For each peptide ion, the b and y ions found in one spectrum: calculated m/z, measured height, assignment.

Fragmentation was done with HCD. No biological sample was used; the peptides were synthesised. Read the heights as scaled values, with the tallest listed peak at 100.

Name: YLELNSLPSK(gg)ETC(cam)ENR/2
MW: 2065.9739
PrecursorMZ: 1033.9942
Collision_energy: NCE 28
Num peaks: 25
175.119 1 y1
277.155 9 b2
289.162 2 y2
406.197 13 b3
418.204 1 y3
519.281 4 b4
578.235 2 y4
617.778 7 y9^2+
633.324 2 b5
674.320 2 y10^2+
679.283 5 y5
720.356 6 b6
745.380 1 b12^2+
774.857 2 y12^2+
808.325 6 y6
831.399 5 y13^2+
833.440 4 b7
895.921 5 y14^2+
1050.463 2 y7
1137.495 3 y8
1234.548 100 y9
1347.632 10 y10
1434.664 13 y11
1548.707 11 y12
1661.791 2 y13

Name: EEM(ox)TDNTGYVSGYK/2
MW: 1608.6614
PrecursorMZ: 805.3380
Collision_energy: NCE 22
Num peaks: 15
147.113 23 y1
259.092 12 b2
310.176 11 y2
367.198 38 y3
406.128 13 b3
454.230 100 y4
553.298 36 y5
676.295 58 y12^2+
716.361 16 y6
773.383 68 y7
874.430 39 y8
988.473 48 y9
1103.500 42 y10
1156.446 8 b10
1204.548 56 y11

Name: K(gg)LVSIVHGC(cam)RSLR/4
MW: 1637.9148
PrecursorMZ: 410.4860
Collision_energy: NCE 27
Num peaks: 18
175.119 4 y1
295.821 18 y7^3+
328.843 10 y8^3+
356.229 11 b2
366.538 6 y9^3+
374.698 21 y6^2+
395.549 15 y10^3+
428.572 25 y11^3+
443.227 74 y7^2+
455.298 5 b3
466.266 4 y12^3+
492.761 47 y8^2+
542.330 5 b4
549.303 22 y9^2+
592.819 100 y10^2+
642.354 37 y11^2+
655.414 7 b5
698.896 20 y12^2+

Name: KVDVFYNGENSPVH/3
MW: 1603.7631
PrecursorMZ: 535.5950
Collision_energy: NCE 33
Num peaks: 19
156.077 100 y1
176.603 2 y3^2+
220.119 2 y4^2+
228.171 3 b2
255.145 10 y2
277.140 1 y5^2+
343.198 11 b3
352.198 55 y3
439.230 27 y4
442.266 25 b4
462.235 5 b8^2+
553.273 40 y5
589.334 47 b5
682.315 6 y6
739.337 18 y7
752.398 15 b6
853.380 7 y8
866.441 2 b7
923.462 5 b8

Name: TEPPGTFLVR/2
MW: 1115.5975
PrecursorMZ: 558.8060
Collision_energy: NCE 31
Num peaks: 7
175.119 2 y1
231.098 8 b2
395.235 18 y7^2+
443.761 100 y8^2+
692.409 5 y6
789.462 22 y7
886.515 19 y8